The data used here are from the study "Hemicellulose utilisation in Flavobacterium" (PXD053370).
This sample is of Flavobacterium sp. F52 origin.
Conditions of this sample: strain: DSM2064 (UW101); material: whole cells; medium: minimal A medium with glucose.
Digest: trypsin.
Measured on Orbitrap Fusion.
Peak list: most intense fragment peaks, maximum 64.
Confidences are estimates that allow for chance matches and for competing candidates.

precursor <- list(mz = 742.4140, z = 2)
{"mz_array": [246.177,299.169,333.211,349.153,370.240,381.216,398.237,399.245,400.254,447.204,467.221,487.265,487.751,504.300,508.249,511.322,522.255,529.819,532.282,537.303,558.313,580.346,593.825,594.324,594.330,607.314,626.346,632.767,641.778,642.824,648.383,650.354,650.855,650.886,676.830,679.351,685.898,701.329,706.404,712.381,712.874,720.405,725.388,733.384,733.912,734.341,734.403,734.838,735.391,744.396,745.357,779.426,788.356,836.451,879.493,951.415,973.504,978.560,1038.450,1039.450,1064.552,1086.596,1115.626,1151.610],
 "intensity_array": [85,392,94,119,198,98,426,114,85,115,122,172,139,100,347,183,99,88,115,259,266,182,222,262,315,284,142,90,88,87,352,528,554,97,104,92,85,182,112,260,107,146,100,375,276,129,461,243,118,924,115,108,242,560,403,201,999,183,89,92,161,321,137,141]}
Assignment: ALNVIHGEIFGVSK (99%)
Theoretical neutral mass: 1482.8195 Da | Precursor error: -4.1 ppm | Cleavages seen: 8 of 13 | Precursor neutral mass: 1482.813 Da
Fragment assignments:
y3 +VSK 333.21
y5 +FG 537.30
y7 +EI 779.43
y8 +G 836.45
y9 +H 973.50
y9 2+ 487.27
y10 +I 1086.60
y12 2+ +NV 650.35
b3 +ALN 299.17
b4 +V 398.24
b5 +I 511.32
b6 +H 648.38
b11 1151.61
b4-NH3 381.22
a4 370.24
parent-NH3 2+ 733.91
y12 2+ isotope 650.86
Another precursor seems to contribute: DALAHVITAGNLYK (2+, m/z 743.40): b5 508.25, y5 594.32, b6 607.31, b7 720.41, y8 879.49, y9 978.56